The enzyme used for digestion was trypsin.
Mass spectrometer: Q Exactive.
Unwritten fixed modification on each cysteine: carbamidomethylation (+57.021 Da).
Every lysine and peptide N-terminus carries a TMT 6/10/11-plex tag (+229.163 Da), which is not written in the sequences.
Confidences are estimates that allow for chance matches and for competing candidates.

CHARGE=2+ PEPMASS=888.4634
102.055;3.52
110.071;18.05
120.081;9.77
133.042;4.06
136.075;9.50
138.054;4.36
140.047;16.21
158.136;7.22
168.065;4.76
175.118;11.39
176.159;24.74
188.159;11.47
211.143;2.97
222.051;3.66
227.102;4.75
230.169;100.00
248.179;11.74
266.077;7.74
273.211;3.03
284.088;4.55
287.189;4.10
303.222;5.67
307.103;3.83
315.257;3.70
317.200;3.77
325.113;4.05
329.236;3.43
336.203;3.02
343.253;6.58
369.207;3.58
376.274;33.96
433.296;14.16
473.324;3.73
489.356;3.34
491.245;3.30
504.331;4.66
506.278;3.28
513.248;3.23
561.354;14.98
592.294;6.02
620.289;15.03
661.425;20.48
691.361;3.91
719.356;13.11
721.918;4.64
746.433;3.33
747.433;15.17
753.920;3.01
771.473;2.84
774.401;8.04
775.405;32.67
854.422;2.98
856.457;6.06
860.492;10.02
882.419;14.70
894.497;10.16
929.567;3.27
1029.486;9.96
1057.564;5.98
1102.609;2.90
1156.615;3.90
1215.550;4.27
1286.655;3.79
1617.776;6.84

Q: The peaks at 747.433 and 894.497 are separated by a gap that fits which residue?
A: The spacing comes out at 147.064. That corresponds to phenylalanine (F), residue mass 147.068.

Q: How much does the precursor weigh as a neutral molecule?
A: (m/z − 1.00728) × 2 = 1774.912 Da.

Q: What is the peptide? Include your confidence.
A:
1. TCEVYFWGAGK (99%)

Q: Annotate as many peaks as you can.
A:
102.06 → immonium E
120.08 → immonium F
133.04 → immonium C(cam)
136.08 → immonium Y
230.17 → whole tag
303.22 → a1
376.27 → y1
433.30 → y2
491.25 → b2
504.33 → y3
561.35 → y4
592.29 → a3
620.29 → b3
691.36 → a4
719.36 → b4
747.43 → y5
854.42 → a5
882.42 → b5
894.50 → y6
1029.49 → b6
1057.56 → y7
1215.55 → b7

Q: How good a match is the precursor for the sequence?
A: We calculate m/z 888.4632, so the error is +0.2 ppm.

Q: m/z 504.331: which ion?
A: The ion y3 gives the peak at m/z 504.331; it corresponds to the last 3 residues (AGK), charge 1+.

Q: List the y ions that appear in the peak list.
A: y1, y2, y3, y4, y5, y6 and y7.